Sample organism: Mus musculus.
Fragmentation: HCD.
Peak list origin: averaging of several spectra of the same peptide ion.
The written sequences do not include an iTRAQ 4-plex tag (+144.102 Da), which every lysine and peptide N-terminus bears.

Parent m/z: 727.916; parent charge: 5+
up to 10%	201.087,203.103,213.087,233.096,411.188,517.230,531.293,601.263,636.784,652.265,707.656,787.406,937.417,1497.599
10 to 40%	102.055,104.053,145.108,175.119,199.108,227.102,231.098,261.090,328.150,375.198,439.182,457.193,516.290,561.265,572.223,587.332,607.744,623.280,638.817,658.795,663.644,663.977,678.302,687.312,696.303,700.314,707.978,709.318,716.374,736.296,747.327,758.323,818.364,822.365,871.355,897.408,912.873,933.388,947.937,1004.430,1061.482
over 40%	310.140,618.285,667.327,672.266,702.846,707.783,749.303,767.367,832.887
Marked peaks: E immonium at 102.055; M immonium at 104.053; tag ion at 145.108; y1 at 175.119; int(TP) at 199.108; int(EA) at 201.087; int(ET-CO) at 203.103; int(ET-H2O) at 213.087; int(PE) at 227.102; int(ET) at 231.098; int(EM-CO) at 233.096; int(EM) at 261.090; int(TPE-H2O) at 310.140; int(TPE) at 328.150; y3 at 375.198; int(PETE) at 457.193; int(GKAD) at 516.290; y5 at 561.265; b8++ at 572.223; y6-NH3 at 601.263; b9++ at 607.744; y6 at 618.285; b10-H3PO4++ at 623.280; y11++ at 638.817; b11-H3PO4++ at 658.795; y12++ at 667.327; b10++ at 672.266; y13++ at 702.846; y19+++ at 707.656; b11++ at 707.783; y19+++ isotope at 707.978; b12-H3PO4++ at 709.318; y7 at 747.327; b12-H2O++ at 749.303; y14++ at 767.367; y8 at 818.364; b14-H3PO4++ at 822.365; y15++ at 832.887; b14++ at 871.355; y16++ at 897.408; b15-H2O++ at 912.873; y9 at 933.388; b16-H3PO4++ at 937.417; y17++ at 947.937; y10 at 1004.430; b12-H2O at 1497.599
ID: S[Phospho]TSDNREEAEATPETEMEAGKADAEGGEAER
Match confidence: 45%
Also possible: STS[Phospho]DNREEAEATPETEMEAGKADAEGGEAER (30%); ST[Phospho]SDNREEAEATPETEMEAGKADAEGGEAER (25%)
Same sequence; the site is what is uncertain.
Organism: Mus musculus